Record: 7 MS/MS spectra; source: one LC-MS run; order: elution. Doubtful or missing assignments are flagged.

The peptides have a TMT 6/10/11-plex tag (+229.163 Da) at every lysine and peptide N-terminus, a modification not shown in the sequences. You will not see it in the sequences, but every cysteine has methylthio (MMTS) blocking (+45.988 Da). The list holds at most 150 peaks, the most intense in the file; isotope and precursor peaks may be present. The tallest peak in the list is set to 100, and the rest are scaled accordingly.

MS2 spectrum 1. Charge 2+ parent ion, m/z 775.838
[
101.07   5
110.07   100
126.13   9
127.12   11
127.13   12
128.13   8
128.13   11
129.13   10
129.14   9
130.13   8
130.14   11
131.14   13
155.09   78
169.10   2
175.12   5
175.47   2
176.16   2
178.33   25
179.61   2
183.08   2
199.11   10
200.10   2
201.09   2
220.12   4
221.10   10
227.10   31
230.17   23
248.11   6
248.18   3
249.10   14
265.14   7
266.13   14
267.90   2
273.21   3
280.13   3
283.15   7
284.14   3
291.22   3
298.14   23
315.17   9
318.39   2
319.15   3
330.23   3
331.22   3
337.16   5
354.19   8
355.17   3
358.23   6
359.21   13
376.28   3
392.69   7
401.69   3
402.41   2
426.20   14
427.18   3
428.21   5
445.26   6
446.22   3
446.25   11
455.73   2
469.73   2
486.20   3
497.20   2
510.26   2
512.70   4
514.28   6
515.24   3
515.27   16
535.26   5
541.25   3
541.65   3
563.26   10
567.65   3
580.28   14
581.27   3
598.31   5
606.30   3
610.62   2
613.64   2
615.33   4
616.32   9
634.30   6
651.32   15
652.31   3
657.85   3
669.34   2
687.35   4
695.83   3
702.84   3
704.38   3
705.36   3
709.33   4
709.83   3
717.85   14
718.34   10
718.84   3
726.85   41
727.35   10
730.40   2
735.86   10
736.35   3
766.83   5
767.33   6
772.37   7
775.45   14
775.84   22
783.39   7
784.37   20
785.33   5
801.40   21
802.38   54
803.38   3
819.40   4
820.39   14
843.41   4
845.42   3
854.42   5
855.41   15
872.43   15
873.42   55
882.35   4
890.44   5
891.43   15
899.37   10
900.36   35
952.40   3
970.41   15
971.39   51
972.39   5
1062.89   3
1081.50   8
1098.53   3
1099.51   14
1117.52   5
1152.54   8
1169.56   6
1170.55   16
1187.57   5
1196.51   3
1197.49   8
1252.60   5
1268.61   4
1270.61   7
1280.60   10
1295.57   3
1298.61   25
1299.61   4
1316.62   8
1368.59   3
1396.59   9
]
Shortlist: {"QSS[Phospho]TADAPEAQH": "55%", "QSST[Phospho]ADAPEAQH": "40%"}
Positional isomers that this scan does not fully resolve.
Fragment annotation under the best match:
101.07 imm. Q
110.07 imm. H
126.13 reporter
127.12 reporter
127.13 reporter
128.13 reporter
128.13 reporter
129.13 reporter
129.14 reporter
130.13 reporter
130.14 reporter
131.14 reporter
230.17 cleaved tag
266.13 y2-H2O
280.13 int(APE-H2O)
284.14 y2
298.14 int(APE)
330.23 a1
337.16 y3-H2O
355.17 y3
358.23 b1
426.20 int(PEAQ)
445.26 b2
514.28 b3-H3PO4
563.26 y5-H2O
581.27 y5
615.33 b4-H3PO4
634.30 y6-H2O
652.31 y6
726.85 prec-H3PO4++
727.35 prec-H3PO4++ isotope
766.83 prec-H2O++
767.33 y7
775.84 prec++
801.40 b6-H3PO4
872.43 b7-H3PO4
882.35 b6-NH3
899.37 b6
952.40 b7-H2O
970.41 b7
1098.53 b9-H3PO4
1169.56 b10-H3PO4
1196.51 b9

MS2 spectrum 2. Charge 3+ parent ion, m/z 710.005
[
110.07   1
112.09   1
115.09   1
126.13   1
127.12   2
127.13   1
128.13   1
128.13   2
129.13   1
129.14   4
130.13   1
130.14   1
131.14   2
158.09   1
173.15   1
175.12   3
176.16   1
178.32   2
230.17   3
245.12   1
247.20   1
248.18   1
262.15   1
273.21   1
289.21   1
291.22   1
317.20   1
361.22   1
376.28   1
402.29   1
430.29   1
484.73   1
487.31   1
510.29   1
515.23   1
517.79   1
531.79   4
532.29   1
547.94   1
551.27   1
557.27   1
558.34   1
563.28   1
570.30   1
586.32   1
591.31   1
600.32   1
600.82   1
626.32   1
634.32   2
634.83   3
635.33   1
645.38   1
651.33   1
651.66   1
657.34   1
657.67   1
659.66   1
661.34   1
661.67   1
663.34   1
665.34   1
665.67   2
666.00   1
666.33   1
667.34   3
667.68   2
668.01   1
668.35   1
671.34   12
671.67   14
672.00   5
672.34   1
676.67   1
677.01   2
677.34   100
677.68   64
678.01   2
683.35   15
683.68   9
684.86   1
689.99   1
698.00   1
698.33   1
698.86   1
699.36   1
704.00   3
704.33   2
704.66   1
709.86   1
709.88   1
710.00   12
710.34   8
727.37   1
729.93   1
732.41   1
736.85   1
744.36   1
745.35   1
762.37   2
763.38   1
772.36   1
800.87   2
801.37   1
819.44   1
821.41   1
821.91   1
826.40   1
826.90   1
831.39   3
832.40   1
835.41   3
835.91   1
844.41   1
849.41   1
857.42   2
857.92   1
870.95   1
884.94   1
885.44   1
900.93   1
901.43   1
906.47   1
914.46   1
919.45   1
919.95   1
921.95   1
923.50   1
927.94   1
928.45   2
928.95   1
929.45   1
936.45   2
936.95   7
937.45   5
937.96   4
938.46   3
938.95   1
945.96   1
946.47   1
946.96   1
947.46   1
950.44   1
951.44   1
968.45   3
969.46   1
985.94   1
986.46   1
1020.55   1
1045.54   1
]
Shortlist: {"SLGASSSSRHS[Phospho]QGSEVSR": "90%"}
Fragment annotation:
110.07 imm. H
112.09 imm. R-NH3
126.13 reporter
127.12 reporter
127.13 reporter
128.13 reporter
128.13 reporter
129.13 reporter
129.14 reporter
130.13 reporter
130.14 reporter
131.14 reporter
158.09 y1-NH3
175.12 y1
230.17 cleaved tag
245.12 y2-NH3
262.15 y2
289.21 a1
317.20 b1
361.22 y3
402.29 a2
430.29 b2
484.73 y9-H3PO4++
487.31 b3
531.79 b9++
532.29 b9++ isotope
558.34 b4
591.31 b10-H2O++
600.32 b10++
600.82 b10++ isotope
634.32 y6
634.83 b11-H3PO4++
635.33 b11-H3PO4++ isotope
645.38 b5
677.34 prec-H3PO4+++
677.68 prec-H3PO4+++ isotope
678.01 prec-H3PO4+++ 2nd isotope
698.86 b12-H3PO4++
699.36 b12-H3PO4++ isotope
704.00 prec-H2O+++
704.33 prec-H2O+++ isotope
704.66 prec-H2O+++ 2nd isotope
710.00 prec+++
710.34 prec+++ isotope
727.37 b13-H3PO4++
732.41 b6
736.85 y14-H3PO4++
744.36 y7-H2O
745.35 y7-NH3
762.37 y7
763.38 y7 isotope
772.36 y15-H3PO4++
800.87 y16-H3PO4++
801.37 y16-H3PO4++ isotope
819.44 b7
831.39 y8-H3PO4
832.40 y8-H3PO4 isotope
835.41 b15-H3PO4++
835.91 b15-H3PO4++ isotope
857.42 y17-H3PO4++
857.92 y17-H3PO4++ isotope
884.94 b16-H3PO4++
885.44 b16-H3PO4++ isotope
906.47 b8
928.45 b17-H3PO4++
928.95 b17-H3PO4++ isotope
929.45 b17-H3PO4++ 2nd isotope
968.45 y9-H3PO4
969.46 y9-H3PO4 isotope
1045.54 b9-NH3

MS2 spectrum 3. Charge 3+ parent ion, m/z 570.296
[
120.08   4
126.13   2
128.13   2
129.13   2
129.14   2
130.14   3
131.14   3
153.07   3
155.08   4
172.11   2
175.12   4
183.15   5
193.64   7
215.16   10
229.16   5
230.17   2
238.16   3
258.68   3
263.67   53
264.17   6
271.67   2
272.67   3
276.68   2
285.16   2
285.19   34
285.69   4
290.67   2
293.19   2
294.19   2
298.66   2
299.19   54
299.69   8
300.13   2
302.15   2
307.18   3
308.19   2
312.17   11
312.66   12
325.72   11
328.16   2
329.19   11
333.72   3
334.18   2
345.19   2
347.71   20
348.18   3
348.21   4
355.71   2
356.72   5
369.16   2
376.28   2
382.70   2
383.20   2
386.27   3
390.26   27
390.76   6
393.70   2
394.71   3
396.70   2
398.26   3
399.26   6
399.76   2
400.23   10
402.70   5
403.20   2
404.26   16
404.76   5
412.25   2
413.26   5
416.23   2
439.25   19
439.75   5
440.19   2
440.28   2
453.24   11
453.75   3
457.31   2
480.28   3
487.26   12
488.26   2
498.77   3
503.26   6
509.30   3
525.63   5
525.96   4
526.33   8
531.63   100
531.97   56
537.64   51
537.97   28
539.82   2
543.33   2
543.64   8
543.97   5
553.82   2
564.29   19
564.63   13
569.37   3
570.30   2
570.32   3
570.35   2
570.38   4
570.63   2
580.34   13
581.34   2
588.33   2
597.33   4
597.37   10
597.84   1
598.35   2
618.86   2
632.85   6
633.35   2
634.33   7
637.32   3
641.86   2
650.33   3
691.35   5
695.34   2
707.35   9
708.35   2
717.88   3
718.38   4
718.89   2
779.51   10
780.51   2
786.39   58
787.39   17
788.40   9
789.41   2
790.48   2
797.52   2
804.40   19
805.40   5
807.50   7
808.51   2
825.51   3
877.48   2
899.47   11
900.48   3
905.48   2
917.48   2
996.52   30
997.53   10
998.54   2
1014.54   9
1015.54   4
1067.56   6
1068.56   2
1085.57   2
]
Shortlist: not identified

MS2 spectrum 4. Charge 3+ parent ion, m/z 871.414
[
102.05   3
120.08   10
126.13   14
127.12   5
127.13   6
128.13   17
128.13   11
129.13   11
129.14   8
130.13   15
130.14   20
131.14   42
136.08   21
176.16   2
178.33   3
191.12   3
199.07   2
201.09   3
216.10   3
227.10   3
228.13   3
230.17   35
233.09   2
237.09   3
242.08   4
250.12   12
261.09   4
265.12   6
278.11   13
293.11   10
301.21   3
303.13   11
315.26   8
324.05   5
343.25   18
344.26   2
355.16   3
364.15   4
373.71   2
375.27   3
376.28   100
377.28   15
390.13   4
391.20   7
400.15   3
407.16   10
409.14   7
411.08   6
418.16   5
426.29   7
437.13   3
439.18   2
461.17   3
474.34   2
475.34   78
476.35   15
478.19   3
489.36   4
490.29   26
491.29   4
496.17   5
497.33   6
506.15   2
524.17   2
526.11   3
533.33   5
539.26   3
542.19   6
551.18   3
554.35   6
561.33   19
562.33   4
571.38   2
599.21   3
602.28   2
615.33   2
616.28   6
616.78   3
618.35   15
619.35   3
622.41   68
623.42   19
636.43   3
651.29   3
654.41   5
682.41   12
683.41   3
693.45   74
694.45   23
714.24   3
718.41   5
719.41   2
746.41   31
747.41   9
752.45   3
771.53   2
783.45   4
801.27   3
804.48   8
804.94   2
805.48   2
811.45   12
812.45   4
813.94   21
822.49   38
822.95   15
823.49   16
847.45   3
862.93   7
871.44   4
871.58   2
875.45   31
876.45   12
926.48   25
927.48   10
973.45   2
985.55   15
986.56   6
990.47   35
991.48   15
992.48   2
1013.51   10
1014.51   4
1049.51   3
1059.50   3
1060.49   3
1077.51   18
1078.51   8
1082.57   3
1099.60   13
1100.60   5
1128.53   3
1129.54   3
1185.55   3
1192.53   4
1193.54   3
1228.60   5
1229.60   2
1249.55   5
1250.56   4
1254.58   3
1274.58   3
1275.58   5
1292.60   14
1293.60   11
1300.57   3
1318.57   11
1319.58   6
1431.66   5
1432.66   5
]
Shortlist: {"LM[Oxidation]AGQEDSN[Deamidated]GCINYEAFVK with an M+2 precursor": "90%"}
Fragment annotation:
102.05 imm. E
120.08 imm. F
126.13 reporter
127.12 reporter
127.13 reporter
128.13 reporter
128.13 reporter
129.13 reporter
129.14 reporter
130.13 reporter
130.14 reporter
131.14 reporter
136.08 imm. Y
201.09 int(EA)
228.13 int(IN)
230.17 cleaved tag
250.12 int(NY-CO)
265.12 int(YE-CO)
278.11 int(NY)
293.11 int(YE)
315.26 a1
343.25 b1
344.26 b1 isotope
364.15 int(YEA)
376.28 y1
377.28 y1 isotope
391.20 int(INY)
407.16 int(NYE)
426.29 b2-CH4SO
475.34 y2
476.35 y2 isotope
478.19 int(NYEA)
490.29 b2
491.29 b2 isotope
497.33 b3-CH4SO
533.33 a3
554.35 b4-CH4SO
561.33 b3
562.33 b3 isotope
618.35 b4
619.35 b4 isotope
622.41 y3
623.42 y3 isotope
682.41 b5-CH4SO
683.41 b5-CH4SO isotope
693.45 y4
694.45 y4 isotope
718.41 a5
719.41 a5 isotope
746.41 b5
747.41 b5 isotope
804.48 y5-H2O
805.48 y5-H2O isotope
811.45 b6-CH4SO
812.45 b6-CH4SO isotope
822.49 y5
823.49 y5 isotope
847.45 a6
875.45 b6
876.45 b6 isotope
926.48 b7-CH4SO
927.48 b7-CH4SO isotope
973.45 b7-NH3
985.55 y6
986.56 y6 isotope
990.47 b7
991.48 b7 isotope
992.48 b7 2nd isotope
1013.51 b8-CH4SO
1014.51 b8-CH4SO isotope
1049.51 a8
1059.50 b8-H2O
1060.49 b8-H2O isotope
1077.51 b8
1078.51 b8 isotope
1082.57 y7-NH3
1099.60 y7
1100.60 y7 isotope
1128.53 b9-CH4SO
1129.54 b9-CH4SO isotope
1185.55 b10-CH4SO
1192.53 b9
1193.54 b9 isotope
1249.55 b10
1250.56 b10 isotope

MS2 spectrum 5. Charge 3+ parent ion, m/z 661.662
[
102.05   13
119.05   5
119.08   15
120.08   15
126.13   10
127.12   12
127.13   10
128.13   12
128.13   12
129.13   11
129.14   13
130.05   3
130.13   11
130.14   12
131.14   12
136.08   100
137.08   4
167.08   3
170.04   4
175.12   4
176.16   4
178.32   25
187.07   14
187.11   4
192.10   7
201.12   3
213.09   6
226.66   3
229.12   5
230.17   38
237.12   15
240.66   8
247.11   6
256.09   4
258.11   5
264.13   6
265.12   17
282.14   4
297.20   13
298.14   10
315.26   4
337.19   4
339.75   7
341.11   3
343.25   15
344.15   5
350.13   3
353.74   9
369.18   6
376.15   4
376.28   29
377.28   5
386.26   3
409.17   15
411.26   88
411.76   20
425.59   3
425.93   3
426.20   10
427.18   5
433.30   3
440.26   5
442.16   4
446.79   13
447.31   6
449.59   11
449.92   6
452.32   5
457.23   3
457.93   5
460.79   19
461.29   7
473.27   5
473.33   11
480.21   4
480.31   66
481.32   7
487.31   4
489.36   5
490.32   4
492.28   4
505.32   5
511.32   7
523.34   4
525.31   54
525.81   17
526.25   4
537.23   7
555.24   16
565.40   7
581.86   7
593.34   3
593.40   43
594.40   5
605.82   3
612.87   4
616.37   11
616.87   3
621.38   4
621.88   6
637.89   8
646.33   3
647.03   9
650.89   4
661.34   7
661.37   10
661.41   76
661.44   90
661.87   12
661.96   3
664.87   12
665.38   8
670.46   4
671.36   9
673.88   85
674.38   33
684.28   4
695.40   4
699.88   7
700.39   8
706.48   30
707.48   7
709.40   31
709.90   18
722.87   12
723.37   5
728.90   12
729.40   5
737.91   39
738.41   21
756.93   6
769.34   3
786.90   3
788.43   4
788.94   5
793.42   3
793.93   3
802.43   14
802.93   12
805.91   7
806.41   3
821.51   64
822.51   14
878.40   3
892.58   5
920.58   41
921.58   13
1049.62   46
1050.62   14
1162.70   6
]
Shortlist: {"LHIIDVQLSDAGEYT[Phospho]": "60%", "LHIIDVQLS[Phospho]DAGEYT": "35%"}
Positional isomers that this scan does not fully resolve.
Fragment annotation under the best match:
102.05 y1-H3PO4
126.13 reporter
127.12 reporter
127.13 reporter
128.13 reporter
128.13 reporter
129.13 reporter
129.14 reporter
130.13 reporter
130.14 reporter
131.14 reporter
136.08 imm. Y
137.08 imm. Y isotope
187.07 int(DA)
201.12 int(LS)
229.12 int(ID)
230.17 cleaved tag
240.66 b2++
258.11 int(AGE)
265.12 y2-H3PO4
297.20 b3++
315.26 a1
343.25 b1
350.13 int(GEY)
353.74 b4++
411.26 b5++
411.76 b5++ isotope
452.32 a2
460.79 b6++
461.29 b6++ isotope
480.31 b2
481.32 b2 isotope
565.40 a3
593.40 b3
594.40 b3 isotope
616.37 b9-NH3++
616.87 b9-NH3++ isotope
673.88 b10-NH3++
674.38 b10-NH3++ isotope
706.48 b4
707.48 b4 isotope
709.40 b11-NH3++
709.90 b11-NH3++ isotope
737.91 b12-NH3++
738.41 b12-NH3++ isotope
802.43 b13-NH3++
802.93 b13-NH3++ isotope
821.51 b5
822.51 b5 isotope
892.58 a6
920.58 b6
921.58 b6 isotope

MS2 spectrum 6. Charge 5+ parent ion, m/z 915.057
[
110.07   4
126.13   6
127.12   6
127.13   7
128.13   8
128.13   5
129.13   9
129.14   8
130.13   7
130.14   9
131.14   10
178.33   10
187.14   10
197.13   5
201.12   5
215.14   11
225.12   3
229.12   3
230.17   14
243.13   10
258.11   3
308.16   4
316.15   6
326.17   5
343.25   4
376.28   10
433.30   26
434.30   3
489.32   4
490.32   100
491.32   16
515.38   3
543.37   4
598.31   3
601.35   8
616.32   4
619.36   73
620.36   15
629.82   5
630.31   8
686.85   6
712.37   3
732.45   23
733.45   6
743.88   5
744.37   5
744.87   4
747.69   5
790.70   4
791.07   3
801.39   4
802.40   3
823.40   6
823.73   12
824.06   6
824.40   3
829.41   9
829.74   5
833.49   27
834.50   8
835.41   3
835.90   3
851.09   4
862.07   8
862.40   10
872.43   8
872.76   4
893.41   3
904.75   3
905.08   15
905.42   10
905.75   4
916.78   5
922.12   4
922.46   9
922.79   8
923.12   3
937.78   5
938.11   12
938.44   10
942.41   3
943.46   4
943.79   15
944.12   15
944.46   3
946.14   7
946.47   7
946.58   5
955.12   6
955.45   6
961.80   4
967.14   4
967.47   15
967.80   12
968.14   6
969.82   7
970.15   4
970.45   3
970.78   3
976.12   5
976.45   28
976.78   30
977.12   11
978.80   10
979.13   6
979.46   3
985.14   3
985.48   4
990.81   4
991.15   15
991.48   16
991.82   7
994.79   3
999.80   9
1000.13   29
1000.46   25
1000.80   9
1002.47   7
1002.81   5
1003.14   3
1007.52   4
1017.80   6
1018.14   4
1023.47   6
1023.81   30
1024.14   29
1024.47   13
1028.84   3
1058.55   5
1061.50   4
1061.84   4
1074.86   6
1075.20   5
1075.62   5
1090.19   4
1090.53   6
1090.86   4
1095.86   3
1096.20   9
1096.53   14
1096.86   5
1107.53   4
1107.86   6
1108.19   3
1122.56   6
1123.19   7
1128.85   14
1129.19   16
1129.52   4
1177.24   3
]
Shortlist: {"LSIM[Oxidation]TSEN[Deamidated]HLNNS[Phospho]DKEVDEVDAALSDLEITLEGGK": "75%", "LSIM[Oxidation]TSENHLN[Deamidated]NS[Phospho]DKEVDEVDAALSDLEITLEGGK": "10%"}
Fragment annotation under the best match:
110.07 imm. H
126.13 reporter
127.12 reporter
127.13 reporter
128.13 reporter
128.13 reporter
129.13 reporter
129.14 reporter
130.13 reporter
130.14 reporter
131.14 reporter
187.14 int(IT-CO)
197.13 int(IT-H2O)
201.12 int(SI)
215.14 int(IT)
225.12 int(LE-H2O)
229.12 int(EV)
230.17 cleaved tag
243.13 int(LE)
258.11 int(DAA)
316.15 int(LSD)
343.25 b1
376.28 y1
433.30 y2
434.30 y2 isotope
490.32 y3
491.32 y3 isotope
515.38 a3
543.37 b3
601.35 y4-H2O
619.36 y4
620.36 y4 isotope
630.31 b9++
686.85 b10++
732.45 y5
733.45 y5 isotope
743.88 b11++
744.37 b11++ isotope
744.87 b11++ 2nd isotope
823.40 b17+++
823.73 b17+++ isotope
824.06 b17+++ 2nd isotope
824.40 b17+++ 3rd isotope
833.49 y6
834.50 y6 isotope
835.41 b13-H3PO4++
904.75 b19+++
937.78 b20+++
938.11 b20+++ isotope
938.44 b20+++ 2nd isotope
946.58 y7
976.12 b21+++
999.80 b22+++
1000.13 b22+++ isotope
1000.46 b22+++ 2nd isotope
1000.80 b22+++ 3rd isotope
1007.52 b7
1023.47 b23+++
1058.55 b8-CH4SO
1075.62 y8
1122.56 b8

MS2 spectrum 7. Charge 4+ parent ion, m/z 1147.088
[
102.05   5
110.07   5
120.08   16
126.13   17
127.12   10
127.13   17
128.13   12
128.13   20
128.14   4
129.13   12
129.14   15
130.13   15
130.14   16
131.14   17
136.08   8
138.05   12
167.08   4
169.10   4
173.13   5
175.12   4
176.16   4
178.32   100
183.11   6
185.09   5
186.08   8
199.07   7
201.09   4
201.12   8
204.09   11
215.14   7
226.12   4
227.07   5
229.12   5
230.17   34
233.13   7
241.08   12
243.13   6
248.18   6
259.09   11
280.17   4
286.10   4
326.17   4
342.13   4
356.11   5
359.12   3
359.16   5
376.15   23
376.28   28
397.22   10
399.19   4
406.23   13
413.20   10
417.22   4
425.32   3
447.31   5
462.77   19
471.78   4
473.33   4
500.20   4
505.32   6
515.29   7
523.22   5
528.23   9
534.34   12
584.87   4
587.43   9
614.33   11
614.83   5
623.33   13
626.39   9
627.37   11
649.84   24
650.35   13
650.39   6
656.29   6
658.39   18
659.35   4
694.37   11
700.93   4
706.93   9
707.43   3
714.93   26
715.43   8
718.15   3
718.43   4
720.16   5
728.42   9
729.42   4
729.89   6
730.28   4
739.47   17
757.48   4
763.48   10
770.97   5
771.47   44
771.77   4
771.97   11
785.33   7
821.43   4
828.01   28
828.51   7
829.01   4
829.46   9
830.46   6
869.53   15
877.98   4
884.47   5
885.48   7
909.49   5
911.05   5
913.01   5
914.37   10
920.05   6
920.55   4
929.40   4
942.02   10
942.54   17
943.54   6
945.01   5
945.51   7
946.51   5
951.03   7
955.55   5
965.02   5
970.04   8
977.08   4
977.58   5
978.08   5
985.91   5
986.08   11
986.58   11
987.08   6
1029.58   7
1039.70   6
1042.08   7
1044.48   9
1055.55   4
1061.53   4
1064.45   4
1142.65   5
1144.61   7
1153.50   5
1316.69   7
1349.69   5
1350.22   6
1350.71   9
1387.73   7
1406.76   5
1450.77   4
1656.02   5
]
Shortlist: {"TGPAATTLSDTAAAESLVDSSEVTVIGFFKDVES[Phospho]DSAK with an M+1 precursor": "98%"}
Fragment annotation:
102.05 imm. E
120.08 imm. F
126.13 reporter
127.12 reporter
127.13 reporter
128.13 reporter
128.13 reporter
128.14 reporter
129.13 reporter
129.14 reporter
130.13 reporter
130.14 reporter
131.14 reporter
230.17 cleaved tag
376.28 y1
447.31 y2
534.34 y3
627.37 b5
728.42 b6
729.42 b6 isotope
829.46 b7
830.46 b7 isotope
885.48 y12-H3PO4++
942.02 y13-H3PO4++
942.54 b8
943.54 b8 isotope
1029.58 b9
1042.08 y15-H3PO4++
1044.48 y7
1061.53 y8-H3PO4
1144.61 b10
1316.69 b12
1350.22 y21-H3PO4++
1350.71 y21-H3PO4++ isotope
1387.73 b13
1406.76 y22-H3PO4++

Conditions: The sample is from Mus musculus. The protease here was trypsin. The spectra were recorded on Orbitrap Fusion Lumos.